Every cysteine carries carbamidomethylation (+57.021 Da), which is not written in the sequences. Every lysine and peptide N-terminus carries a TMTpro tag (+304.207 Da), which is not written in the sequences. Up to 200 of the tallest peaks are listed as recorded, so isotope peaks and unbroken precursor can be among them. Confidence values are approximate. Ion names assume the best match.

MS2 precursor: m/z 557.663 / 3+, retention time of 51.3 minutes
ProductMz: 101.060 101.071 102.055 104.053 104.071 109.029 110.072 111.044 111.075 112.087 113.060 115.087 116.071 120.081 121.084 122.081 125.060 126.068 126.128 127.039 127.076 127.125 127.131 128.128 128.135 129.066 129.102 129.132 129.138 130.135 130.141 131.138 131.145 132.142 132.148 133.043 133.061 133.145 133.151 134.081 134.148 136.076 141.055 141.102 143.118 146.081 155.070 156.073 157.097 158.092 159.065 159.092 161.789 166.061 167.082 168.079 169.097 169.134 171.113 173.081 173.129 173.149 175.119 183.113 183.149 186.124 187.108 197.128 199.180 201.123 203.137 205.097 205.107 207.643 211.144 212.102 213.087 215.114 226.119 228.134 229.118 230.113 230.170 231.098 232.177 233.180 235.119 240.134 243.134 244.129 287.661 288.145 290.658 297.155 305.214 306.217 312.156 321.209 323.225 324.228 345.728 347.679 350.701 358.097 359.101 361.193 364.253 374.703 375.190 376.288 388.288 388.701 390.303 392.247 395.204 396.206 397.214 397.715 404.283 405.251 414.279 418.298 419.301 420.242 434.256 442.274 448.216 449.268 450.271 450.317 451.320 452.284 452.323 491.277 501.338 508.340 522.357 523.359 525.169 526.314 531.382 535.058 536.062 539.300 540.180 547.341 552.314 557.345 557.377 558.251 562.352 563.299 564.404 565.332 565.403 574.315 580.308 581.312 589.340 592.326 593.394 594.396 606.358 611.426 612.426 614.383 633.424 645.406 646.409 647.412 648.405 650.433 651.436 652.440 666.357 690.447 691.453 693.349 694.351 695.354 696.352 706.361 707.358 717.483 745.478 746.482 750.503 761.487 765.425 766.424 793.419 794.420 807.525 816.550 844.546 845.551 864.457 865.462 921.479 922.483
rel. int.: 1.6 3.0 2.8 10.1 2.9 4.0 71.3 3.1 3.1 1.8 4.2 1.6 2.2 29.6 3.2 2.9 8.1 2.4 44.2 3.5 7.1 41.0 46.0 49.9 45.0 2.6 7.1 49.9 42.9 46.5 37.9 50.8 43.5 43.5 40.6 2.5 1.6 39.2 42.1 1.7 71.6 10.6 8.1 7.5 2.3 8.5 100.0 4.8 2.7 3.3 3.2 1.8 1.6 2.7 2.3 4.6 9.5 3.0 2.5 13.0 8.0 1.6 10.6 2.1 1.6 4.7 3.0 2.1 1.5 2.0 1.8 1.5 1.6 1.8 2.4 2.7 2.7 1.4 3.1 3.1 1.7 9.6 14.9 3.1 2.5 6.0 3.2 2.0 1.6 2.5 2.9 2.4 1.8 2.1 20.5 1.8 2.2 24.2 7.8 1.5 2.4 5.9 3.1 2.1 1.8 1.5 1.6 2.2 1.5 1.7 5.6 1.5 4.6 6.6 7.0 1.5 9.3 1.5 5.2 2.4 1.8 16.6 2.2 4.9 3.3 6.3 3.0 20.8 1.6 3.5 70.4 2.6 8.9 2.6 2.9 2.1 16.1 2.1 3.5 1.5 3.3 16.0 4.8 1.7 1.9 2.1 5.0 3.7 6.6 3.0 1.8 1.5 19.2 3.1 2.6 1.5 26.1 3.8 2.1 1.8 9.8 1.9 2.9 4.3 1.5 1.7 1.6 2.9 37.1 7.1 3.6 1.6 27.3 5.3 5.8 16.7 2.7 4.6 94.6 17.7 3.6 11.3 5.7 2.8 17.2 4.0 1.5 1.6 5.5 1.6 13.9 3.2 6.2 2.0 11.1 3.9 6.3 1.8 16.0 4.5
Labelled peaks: 104.053 is imm(M), 126.128 is reporter, 127.125 is reporter, 127.131 is reporter, 128.128 is reporter, 128.135 is reporter, 129.132 is reporter, 129.138 is reporter, 130.135 is reporter, 130.141 is reporter, 131.138 is reporter, 131.145 is reporter, 132.142 is reporter, 132.148 is reporter, 133.145 is reporter, 133.151 is reporter, 134.148 is reporter, 226.119 is internal GVS-H2O, 228.134 is internal VAG, 244.129 is internal GVS, 305.214 is cleaved tag, 306.217 is cleaved tag isotope, 364.253 is a1+, 392.247 is b1+, 449.268 is b2+, 450.271 is b2+ isotope, 451.320 is y1+, 452.323 is y1+ isotope, 552.314 is a3+, 564.404 is y2+, 565.403 is y2+ isotope, 580.308 is b3+, 581.312 is b3+ isotope, 633.424 is y3-H2O+, 651.436 is y3+, 652.440 is y3+ isotope, 666.357 is a4+, 694.351 is b4+, 695.354 is b4+ isotope, 696.352 is b4+ 2nd isotope, 750.503 is y4+, 765.425 is a5+, 766.424 is a5+ isotope, 793.419 is b5+, 794.420 is b5+ isotope, 807.525 is y5+, 864.457 is b6+, 865.462 is b6+ isotope, 921.479 is b7+, 922.483 is b7+ isotope
Putative IDs:
  SGMNVAGVSLK (0.99)
Chemical formula: C60[13C]14H129N15[15N]4O21S
Calculated monoisotopic mass: 1669.9682 Da
Matched intensity: 57%
Cleavages seen: 10 of 10
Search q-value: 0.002
Source protein: L-lactate dehydrogenase A chain (LDHA, P00338)
Residues: 202-212
Measured neutral mass: 1669.967 Da
Peptide ends: one end was not made by the enzyme

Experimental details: The biological material was derived from Homo sapiens. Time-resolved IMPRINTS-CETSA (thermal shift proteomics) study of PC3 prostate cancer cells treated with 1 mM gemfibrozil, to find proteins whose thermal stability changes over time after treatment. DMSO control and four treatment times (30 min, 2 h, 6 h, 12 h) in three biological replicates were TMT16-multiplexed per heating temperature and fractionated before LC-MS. Sample details: strain: PC3; fraction: 17. Protease for the digest: trypsin. Run on Q Exactive, fragmented with HCD.